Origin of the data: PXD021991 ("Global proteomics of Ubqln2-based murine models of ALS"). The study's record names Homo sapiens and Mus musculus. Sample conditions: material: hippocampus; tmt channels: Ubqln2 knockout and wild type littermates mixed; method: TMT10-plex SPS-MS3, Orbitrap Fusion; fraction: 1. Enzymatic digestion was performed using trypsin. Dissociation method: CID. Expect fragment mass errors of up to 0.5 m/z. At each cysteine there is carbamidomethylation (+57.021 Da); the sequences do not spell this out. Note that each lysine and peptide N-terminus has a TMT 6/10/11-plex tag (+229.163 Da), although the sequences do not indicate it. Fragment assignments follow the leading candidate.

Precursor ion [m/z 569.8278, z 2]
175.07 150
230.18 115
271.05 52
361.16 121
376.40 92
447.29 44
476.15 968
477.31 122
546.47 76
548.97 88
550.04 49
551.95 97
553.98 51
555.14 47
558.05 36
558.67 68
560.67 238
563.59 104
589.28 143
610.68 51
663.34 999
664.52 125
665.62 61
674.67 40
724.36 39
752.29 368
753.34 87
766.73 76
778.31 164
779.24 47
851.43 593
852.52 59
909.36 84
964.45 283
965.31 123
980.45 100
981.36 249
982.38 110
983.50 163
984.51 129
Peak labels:
  175.07 y1
  663.34 y5
  778.31 y6
  361.16 b1
  476.15 b2
  589.28 b3
  752.29 b4
  851.43 b5
  964.45 b6
  271.05 y2-NH3
  724.36 a4
  560.67 parent-H2O²⁺
  477.31 b2 isotope
  664.52 y5 isotope
  753.34 b4 isotope
  779.24 y6 isotope
  852.52 b5 isotope
  965.31 b6 isotope
Ranking:
1) MDLYVLR [0.99]
Chemical formula: C49[13C]4H88N11[15N]O13S
Error: -0.8 ppm
Matched intensity: 71%
Bond coverage: 6 of 6
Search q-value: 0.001